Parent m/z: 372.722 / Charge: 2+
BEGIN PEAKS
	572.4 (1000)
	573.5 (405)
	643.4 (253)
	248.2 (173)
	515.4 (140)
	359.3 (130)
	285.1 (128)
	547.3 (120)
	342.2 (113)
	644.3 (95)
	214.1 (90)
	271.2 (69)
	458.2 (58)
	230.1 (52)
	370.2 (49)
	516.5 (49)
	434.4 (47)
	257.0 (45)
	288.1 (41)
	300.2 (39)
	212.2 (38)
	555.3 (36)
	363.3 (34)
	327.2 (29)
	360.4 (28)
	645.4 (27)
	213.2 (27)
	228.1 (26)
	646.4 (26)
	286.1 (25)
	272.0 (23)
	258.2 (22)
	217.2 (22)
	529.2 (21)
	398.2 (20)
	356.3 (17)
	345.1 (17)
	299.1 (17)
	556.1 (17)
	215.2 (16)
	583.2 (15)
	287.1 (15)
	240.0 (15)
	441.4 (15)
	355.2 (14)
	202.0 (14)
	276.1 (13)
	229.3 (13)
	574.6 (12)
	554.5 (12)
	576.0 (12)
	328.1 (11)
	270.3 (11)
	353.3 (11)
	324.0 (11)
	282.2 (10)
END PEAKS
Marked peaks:
288.1: y2 +LR
359.3: y3 +A
458.2: y4 +V
515.4: y5 +G
572.4: y6 +G
643.4: y7 +A
230.1: b3 +TAG
271.2: y2-NH3
342.2: y3-NH3
555.3: y6-NH3
212.2: b3-H2O
360.4: y3 iso1
516.5: y5 iso1
573.5: y6 iso1
644.3: y7 iso1
Hits: {"TAGGVALR": "99%"}
Elemental formula: C31H57N11O10
Calculated mass: 743.4290 Da
Share of listed intensity explained: 66%
Bonds covered: 6 of 7
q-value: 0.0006

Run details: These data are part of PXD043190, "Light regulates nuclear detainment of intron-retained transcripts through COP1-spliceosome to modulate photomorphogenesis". Organism: Arabidopsis thaliana. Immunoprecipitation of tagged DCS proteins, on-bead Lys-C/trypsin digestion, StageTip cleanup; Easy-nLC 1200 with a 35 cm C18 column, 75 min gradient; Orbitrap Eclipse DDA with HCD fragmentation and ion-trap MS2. Experimental condition: genotype: DCS6 overexpression (YFP tag); treatment: immunoprecipitation bait DCS6 (YFP tag). Digested with trypsin. Peptide fragmentation: HCD. The fragment scans are low resolution (about ±0.5 m/z).